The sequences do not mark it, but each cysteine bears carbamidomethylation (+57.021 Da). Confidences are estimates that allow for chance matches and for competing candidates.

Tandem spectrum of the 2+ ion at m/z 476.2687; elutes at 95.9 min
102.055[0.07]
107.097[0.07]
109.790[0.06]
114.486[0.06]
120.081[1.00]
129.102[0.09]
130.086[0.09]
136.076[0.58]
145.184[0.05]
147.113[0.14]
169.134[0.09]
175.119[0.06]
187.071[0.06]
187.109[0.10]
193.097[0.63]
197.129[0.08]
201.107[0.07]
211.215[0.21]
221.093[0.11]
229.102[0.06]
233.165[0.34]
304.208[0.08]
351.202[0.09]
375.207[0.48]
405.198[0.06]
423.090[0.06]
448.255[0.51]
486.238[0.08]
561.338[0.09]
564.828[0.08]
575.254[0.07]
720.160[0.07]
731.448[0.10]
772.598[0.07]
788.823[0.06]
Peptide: GYGILPGFK [98%]
Modifications: none
Precursor error: +0.3 ppm
Share of listed intensity explained: 58%
Source protein: Adhesion G protein-coupled receptor F5 (ADGRF5, Q8IZF2)
Protein positions: 208-216
Taxon: Homo sapiens
Order not shown by the fragments: G1-Y2, G3-I4, G7-F8
Peaks accounted for:
102.055[0.07] <?>
107.097[0.07] <?>
109.790[0.06] <?>
114.486[0.06] <?>
120.081[1.00] <imm. F>
129.102[0.09] <y1-H2O>
130.086[0.09] <y1-NH3>
136.076[0.58] <imm. Y>
145.184[0.05] <?>
147.113[0.14] <y1>
169.134[0.09] <?>
175.119[0.06] <?>
187.071[0.06] <?>
187.109[0.10] <?>
193.097[0.63] <a2>
197.129[0.08] <?>
201.107[0.07] <?>
211.215[0.21] <?>
221.093[0.11] <b2>
229.102[0.06] <?>
233.165[0.34] <?>
304.208[0.08] <?>
351.202[0.09] <y3>
375.207[0.48] <?>
405.198[0.06] <?>
423.090[0.06] <?>
448.255[0.51] <y4>
486.238[0.08] <?>
561.338[0.09] <y5>
564.828[0.08] <?>
575.254[0.07] <?>
720.160[0.07] <?>
731.448[0.10] <y7>
772.598[0.07] <?>
788.823[0.06] <?>

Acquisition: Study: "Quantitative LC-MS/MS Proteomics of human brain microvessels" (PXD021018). Organism(s): Homo sapiens. Recorded for this sample: material: brain microvessels; extract: tryptic peptides (FASP). The protein sample was treated with trypsin for digestion. Note that the data were acquired on Q Exactive HF with HCD fragmentation.